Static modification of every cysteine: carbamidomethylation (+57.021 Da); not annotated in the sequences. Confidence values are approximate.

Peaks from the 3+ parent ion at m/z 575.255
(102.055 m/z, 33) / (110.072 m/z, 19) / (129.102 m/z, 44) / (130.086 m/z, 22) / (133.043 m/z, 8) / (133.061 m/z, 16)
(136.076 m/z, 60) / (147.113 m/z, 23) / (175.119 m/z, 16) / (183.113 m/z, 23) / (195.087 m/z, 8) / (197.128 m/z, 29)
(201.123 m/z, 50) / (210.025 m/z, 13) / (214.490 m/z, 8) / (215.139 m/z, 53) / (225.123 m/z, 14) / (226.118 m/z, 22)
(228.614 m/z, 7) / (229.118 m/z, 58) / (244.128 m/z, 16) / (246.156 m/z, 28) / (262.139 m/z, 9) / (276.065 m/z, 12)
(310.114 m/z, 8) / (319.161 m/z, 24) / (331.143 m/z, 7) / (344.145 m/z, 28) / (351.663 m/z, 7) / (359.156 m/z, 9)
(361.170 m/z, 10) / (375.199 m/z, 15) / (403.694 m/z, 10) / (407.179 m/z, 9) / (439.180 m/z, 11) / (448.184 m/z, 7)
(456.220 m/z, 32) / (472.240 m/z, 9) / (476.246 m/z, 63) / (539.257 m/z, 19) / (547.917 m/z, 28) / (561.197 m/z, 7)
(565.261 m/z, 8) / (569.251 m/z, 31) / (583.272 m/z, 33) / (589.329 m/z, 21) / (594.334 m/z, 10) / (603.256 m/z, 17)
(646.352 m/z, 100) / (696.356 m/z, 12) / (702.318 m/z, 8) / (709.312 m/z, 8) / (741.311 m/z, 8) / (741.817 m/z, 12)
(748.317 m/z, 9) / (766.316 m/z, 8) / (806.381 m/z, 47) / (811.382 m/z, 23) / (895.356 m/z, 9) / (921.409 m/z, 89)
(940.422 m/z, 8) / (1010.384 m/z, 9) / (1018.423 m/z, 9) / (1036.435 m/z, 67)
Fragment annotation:
Y immonium 136.076
a2 215.139
y1-H2O 129.102
b5-H2O 583.272
a1 102.055
y4 456.220
parent-H2O(3+) 569.251
int. DLD 344.145
y3 319.161
b7-H2O 811.382
y1 147.113
y1-NH3 130.086
y5-CH4SO 539.257
H immonium 110.072
y5 603.256
y2-H2O 244.128
b2-H2O 225.123
y12(2+) iso1 741.817
b6-H2O 696.356
y7-H2O(2+) 439.180
y6-H2O 748.317
y2 262.139
int. DKD 359.156
y8 1010.384
int. LDKD 472.240
y7 895.356
b8-H2O 940.422
y12-CH4SO(2+) 709.312
y6-CH4SO 702.318
y6 766.316
y12(2+) 741.311
int. HGD 310.114
y7(2+) 448.184
y4(2+) 228.614
Shortlist:
1. ELDKDLDEYM(ox)HGDK (0.99)
Mods: oxidation on M10
Monoisotopic mass: 1722.7407 Da
Share of listed intensity explained: 45%
Cleavages seen: 9 of 13
Source protein: Phosphorylated adapter RNA export protein (Phax, Q9JJT9)
Location: 161-174
Precursor neutral mass: 1722.743 Da

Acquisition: The specimen is from Mus musculus. Sample conditions: strain: mHippoE-2; material: hippocampal cell line lysate; extract: RNA pulldown, streptavidin-agarose, biotin elution. The protease used was trypsin. Spectra from Q Exactive HF.